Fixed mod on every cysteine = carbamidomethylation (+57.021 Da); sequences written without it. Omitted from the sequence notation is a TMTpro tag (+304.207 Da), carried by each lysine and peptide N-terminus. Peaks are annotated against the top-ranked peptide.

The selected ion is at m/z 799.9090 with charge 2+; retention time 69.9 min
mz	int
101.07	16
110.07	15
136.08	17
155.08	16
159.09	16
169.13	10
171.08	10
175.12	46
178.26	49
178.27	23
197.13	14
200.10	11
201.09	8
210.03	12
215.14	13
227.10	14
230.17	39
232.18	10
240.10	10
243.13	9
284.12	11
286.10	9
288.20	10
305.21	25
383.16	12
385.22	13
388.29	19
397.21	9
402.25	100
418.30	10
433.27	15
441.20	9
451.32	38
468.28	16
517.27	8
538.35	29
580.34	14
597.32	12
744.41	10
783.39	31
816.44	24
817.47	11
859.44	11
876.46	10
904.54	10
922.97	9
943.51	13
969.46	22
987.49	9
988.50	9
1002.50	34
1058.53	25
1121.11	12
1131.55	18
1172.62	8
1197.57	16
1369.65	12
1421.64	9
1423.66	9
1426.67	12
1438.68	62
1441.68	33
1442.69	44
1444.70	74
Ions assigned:
y1+	175.12
y2+	288.20
y3+	402.25
y4+	517.27
y6+	816.44
y8+	1002.50
y9+	1131.55
b1+	468.28
b2+	597.32
b4+	783.39
b5+	969.46
b7+	1197.57
y3-NH3+	385.22
imm Y	136.08
imm W	159.09
cleaved tag	305.21
Peptide: YEGEWLDNLR, probability 0.99
Modified residues: only the fixed ones
Monoisotopic mass: 1597.8061 Da
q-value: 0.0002
Organism: Mus musculus
Residues the ladder does not order: G3-E4

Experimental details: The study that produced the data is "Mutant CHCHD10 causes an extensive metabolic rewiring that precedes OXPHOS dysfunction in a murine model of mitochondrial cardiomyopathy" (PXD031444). The analysed material came from Mus musculus. Sample conditions: material: heart. Protein digestion was performed with trypsin. The peptide ions were fragmented by HCD; the mass spectrometer was Orbitrap Fusion Lumos.